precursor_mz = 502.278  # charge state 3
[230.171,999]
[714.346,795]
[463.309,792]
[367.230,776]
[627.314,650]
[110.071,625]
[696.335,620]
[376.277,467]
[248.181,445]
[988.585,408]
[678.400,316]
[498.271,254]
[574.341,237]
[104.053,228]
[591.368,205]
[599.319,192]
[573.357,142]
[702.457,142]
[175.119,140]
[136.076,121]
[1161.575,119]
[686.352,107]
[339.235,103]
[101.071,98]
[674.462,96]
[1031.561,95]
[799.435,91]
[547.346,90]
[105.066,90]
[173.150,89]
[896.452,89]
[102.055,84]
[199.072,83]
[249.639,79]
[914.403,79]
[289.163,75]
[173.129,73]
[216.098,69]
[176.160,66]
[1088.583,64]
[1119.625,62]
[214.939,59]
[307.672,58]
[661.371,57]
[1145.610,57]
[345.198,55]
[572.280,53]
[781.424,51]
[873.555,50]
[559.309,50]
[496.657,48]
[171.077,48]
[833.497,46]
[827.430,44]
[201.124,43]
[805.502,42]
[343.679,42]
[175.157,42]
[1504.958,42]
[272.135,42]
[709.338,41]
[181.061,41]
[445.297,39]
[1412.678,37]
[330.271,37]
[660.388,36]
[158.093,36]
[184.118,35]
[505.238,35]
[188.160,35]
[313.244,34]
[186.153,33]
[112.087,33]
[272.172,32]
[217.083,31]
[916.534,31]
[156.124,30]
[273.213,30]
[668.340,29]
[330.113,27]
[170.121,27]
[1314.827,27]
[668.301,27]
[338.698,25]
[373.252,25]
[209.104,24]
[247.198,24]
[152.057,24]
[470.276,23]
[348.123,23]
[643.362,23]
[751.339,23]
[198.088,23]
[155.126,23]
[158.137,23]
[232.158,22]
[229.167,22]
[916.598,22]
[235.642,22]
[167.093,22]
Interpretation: [TMT6plex]-HMESLSQSK[TMT6plex] - 99%
Modified residues: a TMT 6/10/11-plex tag on the N-terminus and a TMT 6/10/11-plex tag on K9 | Molecular formula: C58[13C]8H111N15[15N]2O20S | Monoisotopic mass: 1503.8121 Da | Backbone bonds with an ion: 8 of 8 | Protein's organism: Homo sapiens | Measured neutral mass: 1503.812 Da | Order not fixed by the main ion series: none
Assignments: 230.17 -> tag ion | 714.35 -> b4 | 463.31 -> y2 | 367.23 -> b1 | 627.31 -> b3 | 110.07 -> imm(H) | 696.34 -> b4-H2O | 376.28 -> y1 | 678.40 -> y4 | 498.27 -> b2 | 574.34 -> y3-NH3 | 104.05 -> imm(M) | 591.37 -> y3 | 599.32 -> a3 | 573.36 -> y3-H2O | 686.35 -> a4 | 339.24 -> a1 | 101.07 -> imm(Q) | 799.44 -> a5 | 896.45 -> b6-H2O | 102.06 -> imm(E) | 199.07 -> ES-H2O internal | 249.64 -> b2++ | 173.13 -> SL-CO internal | 216.10 -> SQ internal | 661.37 -> y4-NH3 | 827.43 -> b5 | 201.12 -> SL internal | 445.30 -> y2-H2O | 660.39 -> y4-H2O | 184.12 -> b1++ | 217.08 -> ES internal | 330.11 -> MES-H2O internal | 470.28 -> a2 | 348.12 -> MES internal | 198.09 -> SQ-H2O internal | 232.16 -> y2++

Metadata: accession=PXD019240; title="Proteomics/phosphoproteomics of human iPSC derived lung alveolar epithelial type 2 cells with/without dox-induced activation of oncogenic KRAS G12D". The sample analysed here came from Homo sapiens. The sample: strain: iPSC line with NKX2-1 GFP and SFTPC tdTomato reporters; material: iPSC-derived alveolar epithelial type 2 cells; genotype: doxycycline-inducible KRAS G12D in AAVS1; extract: whole proteome; tmt mix: doxycycline vs vehicle. Digestion enzyme: trypsin. The mass spectrometer was Q Exactive HF-X. Fragment peaks have been charge-reduced to 1+ wherever their charge could be determined.